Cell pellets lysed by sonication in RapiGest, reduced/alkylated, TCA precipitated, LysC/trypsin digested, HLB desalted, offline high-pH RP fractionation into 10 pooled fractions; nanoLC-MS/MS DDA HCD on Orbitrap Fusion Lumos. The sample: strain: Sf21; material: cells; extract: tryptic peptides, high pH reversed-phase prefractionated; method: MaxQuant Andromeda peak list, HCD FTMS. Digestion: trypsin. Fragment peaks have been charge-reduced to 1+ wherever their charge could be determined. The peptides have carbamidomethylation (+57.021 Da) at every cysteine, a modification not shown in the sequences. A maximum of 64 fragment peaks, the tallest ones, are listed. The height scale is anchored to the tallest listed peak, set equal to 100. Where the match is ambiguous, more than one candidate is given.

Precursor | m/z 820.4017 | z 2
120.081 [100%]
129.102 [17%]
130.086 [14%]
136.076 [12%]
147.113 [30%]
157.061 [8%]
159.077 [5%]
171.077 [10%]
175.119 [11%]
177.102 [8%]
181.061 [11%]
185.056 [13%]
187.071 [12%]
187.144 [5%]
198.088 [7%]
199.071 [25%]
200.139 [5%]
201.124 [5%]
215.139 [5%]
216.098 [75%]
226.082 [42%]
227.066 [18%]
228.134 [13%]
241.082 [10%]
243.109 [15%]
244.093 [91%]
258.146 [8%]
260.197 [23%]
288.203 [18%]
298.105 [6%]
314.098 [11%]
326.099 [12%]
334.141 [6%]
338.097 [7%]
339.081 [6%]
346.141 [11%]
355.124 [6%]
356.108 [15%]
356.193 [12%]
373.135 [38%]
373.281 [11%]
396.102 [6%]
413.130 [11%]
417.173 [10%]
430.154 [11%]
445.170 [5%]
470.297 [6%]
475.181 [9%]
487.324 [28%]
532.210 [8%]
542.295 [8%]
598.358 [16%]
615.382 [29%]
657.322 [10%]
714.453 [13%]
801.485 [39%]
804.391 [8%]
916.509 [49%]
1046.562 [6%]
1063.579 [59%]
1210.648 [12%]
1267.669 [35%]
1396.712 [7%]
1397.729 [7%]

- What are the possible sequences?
  NEEGFFDSVQNLLK 0.99

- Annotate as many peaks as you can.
  120.081: F immonium; 129.102: y1-H2O; 130.086: y1-NH3; 147.113: y1; 159.077: EG-CO internal; 187.071: EG internal; 200.139: VQ-CO internal; 216.098: a2; 226.082: b2-H2O; 227.066: b2-NH3; 228.134: VQ internal; 243.109: QN internal; 244.093: b2; 260.197: y2; 334.141: EGF internal; 355.124: b3-H2O; 356.108: b3-NH3; 356.193: QNL internal; 373.135: b3; 373.281: y3; 413.130: b4-NH3; 430.154: b4; 470.297: y4-NH3; 487.324: y4; 598.358: y5-NH3; 615.382: y5; 714.453: y6; 801.485: y7; 916.509: y8; 1046.562: y9-NH3; 1063.579: y9; 1210.648: y10; 1267.669: y11; 1396.712: y12

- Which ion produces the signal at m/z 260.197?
  m/z 260.197 = y2; the last 2 residues (LK), charge 1+.

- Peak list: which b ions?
  b2, b3 and b4.